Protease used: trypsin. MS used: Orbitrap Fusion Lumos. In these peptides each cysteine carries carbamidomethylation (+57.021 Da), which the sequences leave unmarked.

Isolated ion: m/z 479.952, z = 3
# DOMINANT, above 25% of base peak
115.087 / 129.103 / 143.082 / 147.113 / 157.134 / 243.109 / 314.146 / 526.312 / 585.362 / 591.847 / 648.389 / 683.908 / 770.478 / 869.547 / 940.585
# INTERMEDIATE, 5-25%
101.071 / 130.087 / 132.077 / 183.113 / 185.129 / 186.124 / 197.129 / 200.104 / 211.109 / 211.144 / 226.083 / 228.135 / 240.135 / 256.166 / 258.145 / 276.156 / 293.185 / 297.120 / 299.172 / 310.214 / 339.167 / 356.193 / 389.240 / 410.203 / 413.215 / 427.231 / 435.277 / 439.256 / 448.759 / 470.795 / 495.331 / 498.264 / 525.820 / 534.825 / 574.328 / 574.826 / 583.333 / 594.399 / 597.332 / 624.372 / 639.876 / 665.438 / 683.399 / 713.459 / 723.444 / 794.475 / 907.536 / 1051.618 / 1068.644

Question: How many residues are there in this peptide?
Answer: The peptide is 14 residues long.

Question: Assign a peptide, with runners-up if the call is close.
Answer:
1. AALNQAVGKPVIEK (confidence 99%)

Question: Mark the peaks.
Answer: 101.071: imm(Q); 115.087: a2; 129.103: y1-H2O; 130.087: y1-NH3; 143.082: b2; 147.113: y1; 157.134: int(AL-CO); 185.129: int(AL); 186.124: int(GK); 197.129: int(PV); 200.104: int(QA); 228.135: int(LN); 243.109: int(NQ); 256.166: b3; 258.145: y2-H2O; 276.156: y2; 293.185: y5++; 299.172: int(ALN); 310.214: int(PVI); 314.146: int(NQA); 356.193: int(LNQ); 389.240: y3; 413.215: int(NQAV); 427.231: int(ALNQ); 435.277: y8++; 439.256: int(PVIE); 470.795: y9++; 498.264: b5; 525.820: y10-H2O++; 526.312: y10-NH3++; 534.825: y10++; 583.333: y11-NH3++; 585.362: y5; 591.847: y11++; 639.876: y12-NH3++; 648.389: y12++; 683.908: y13++; 713.459: y6; 770.478: y7; 869.547: y8; 940.585: y9; 1051.618: y10-NH3; 1068.644: y10